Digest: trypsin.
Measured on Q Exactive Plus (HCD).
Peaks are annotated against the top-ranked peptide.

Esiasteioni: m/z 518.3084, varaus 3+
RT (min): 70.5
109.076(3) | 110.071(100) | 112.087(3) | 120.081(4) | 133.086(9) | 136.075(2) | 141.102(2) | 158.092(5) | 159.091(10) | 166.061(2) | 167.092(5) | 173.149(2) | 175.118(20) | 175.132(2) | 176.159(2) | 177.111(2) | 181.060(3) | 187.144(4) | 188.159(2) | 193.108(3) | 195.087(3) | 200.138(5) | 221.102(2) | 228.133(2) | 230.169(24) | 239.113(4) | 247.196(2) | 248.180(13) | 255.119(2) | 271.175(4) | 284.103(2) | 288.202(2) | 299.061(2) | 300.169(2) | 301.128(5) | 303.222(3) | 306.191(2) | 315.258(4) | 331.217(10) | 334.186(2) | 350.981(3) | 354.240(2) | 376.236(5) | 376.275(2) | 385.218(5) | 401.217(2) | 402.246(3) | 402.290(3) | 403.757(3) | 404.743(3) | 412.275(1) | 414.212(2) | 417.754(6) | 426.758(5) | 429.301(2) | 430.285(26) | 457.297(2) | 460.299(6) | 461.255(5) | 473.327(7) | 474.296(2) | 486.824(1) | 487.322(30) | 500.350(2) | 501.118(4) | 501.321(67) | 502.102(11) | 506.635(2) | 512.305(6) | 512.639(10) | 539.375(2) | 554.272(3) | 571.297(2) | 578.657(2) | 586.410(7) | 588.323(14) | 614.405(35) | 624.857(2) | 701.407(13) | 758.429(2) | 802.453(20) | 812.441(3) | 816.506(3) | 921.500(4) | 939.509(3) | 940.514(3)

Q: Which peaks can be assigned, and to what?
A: 175.118 (y1 +R), 288.202 (y2 +I), 402.246 (y3 +N), 588.323 (y4 +W), 701.407 (y5 +L), 802.453 (y6 +T), 939.509 (y7 +H), 331.217 (b1 +[+229.1629]-T), 430.285 (b2 +V), 501.321 (b3 +A), 614.405 (b4 +I), 376.236 (b5++ +H), 426.758 (b6++ +T), 158.092 (y1-NH3), 271.175 (y2-NH3), 385.218 (y3-NH3), 571.297 (y4-NH3), 921.500 (y7-H2O), 461.255 (y7-H2O++), 412.275 (b2-H2O), 417.754 (b6-H2O++), 474.296 (b7-H2O++), 303.222 (a1), 402.290 (a2), 473.327 (a3), 586.410 (a4), 512.305 (p-H2O+++), 200.138 (internal NI-CO), 221.102 (internal HT-H2O), 228.133 (internal NI), 239.113 (internal HT), 300.169 (internal LW), 301.128 (internal WN), 401.217 (internal TLW), 414.212 (internal LWN), 110.071 (H immonium), 112.087 (R-NH3 immonium), 159.091 (W immonium), 230.169 (tag ion), 940.514 (y7 M+1)

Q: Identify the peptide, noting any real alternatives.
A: [+229.1629]-TVAIHTLWNIR
Conf.: 99%